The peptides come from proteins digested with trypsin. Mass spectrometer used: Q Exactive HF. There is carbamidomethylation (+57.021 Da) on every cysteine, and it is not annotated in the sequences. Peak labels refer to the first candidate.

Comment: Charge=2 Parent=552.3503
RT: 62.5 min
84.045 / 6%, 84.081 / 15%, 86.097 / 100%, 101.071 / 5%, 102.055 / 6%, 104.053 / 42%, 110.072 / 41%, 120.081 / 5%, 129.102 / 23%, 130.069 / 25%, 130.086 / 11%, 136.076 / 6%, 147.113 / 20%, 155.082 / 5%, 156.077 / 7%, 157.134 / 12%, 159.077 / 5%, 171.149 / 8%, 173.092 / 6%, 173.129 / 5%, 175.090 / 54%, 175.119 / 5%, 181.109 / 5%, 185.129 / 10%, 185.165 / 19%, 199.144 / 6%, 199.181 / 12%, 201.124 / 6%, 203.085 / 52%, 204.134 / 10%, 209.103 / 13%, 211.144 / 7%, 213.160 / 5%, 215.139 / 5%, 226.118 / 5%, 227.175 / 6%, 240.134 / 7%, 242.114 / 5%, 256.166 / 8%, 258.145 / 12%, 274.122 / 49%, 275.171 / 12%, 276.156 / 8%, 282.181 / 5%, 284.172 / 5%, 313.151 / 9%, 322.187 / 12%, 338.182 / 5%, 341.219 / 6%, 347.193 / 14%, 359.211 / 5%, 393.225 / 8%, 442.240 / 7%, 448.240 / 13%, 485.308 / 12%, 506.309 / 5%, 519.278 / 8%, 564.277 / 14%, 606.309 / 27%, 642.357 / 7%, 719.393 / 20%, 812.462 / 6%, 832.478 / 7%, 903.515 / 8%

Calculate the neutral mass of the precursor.
Evaluating 2 × (m/z − 1.00728) gives 1102.686 Da.

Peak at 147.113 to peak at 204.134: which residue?
For a gap of 57.021, the match is glycine (G), with residue mass 57.021.

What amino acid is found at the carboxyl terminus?
That is lysine (K).

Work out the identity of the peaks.
  147.113 y1
  204.134 y2
  275.171 y3
  485.308 y5
  185.129 b2
  322.187 b3
  393.225 b4
  506.309 b5
  129.102 y1-H2O
  130.086 y1-NH3
  258.145 y3-NH3
  157.134 a2
  282.181 int PIA
  84.081 Imm-K-NH3
  86.097 Imm-L/I
  110.072 Imm-H

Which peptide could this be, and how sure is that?
IAHAILPIAGK
Confidence: 99%
Lower-ranked matches: none found

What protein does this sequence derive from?
Aquaporin family protein (G0Y27_10035, A0A6G4Q501), residues 194 to 204; number of other genes with the same peptide: 4.